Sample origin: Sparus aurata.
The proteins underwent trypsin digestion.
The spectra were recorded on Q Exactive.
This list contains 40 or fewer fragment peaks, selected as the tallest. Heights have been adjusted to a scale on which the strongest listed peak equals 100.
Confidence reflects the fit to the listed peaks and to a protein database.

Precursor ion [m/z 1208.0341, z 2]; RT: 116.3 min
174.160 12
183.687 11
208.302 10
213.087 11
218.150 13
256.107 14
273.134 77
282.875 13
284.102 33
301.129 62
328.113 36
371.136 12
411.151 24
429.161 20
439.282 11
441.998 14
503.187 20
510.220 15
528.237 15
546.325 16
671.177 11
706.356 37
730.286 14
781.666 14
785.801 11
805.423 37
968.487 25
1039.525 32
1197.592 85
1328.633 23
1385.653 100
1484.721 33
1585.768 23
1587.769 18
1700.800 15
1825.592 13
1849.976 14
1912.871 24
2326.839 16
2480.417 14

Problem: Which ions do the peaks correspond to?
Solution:
218.150: y2 +AK
546.325: y5 +SQI
706.356: y6 +C(+57.02)
805.423: y7 +V
968.487: y8 +Y
1039.525: y9 +A
1197.592: y11 +GT
1328.633: y12 +M
1385.653: y13 +G
1484.721: y14 +V
1585.768: y15 +T
1700.800: y16 +D
1912.871: y18 +PD
301.129: b2 +NW
503.187: b4 +SD
284.102: b2-NH3
371.136: b3-NH3
273.134: a2
213.087: internal DP
328.113: internal DPD
429.161: internal PDDT

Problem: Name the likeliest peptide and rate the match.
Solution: NWSDPDDTVGMGTAYVC(+57.02)SQIAK
How sure: very high
Alternatives: -

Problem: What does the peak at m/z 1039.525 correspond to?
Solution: m/z 1039.525, ion y9, the last 9 residues (AYVCSQIAK), charge 1+.

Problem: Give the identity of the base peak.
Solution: Ion y13 is the peak at m/z 1385.653: the last 13 residues (GMGTAYVCSQIAK), charge 1+.

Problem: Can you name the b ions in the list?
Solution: b2 and b4.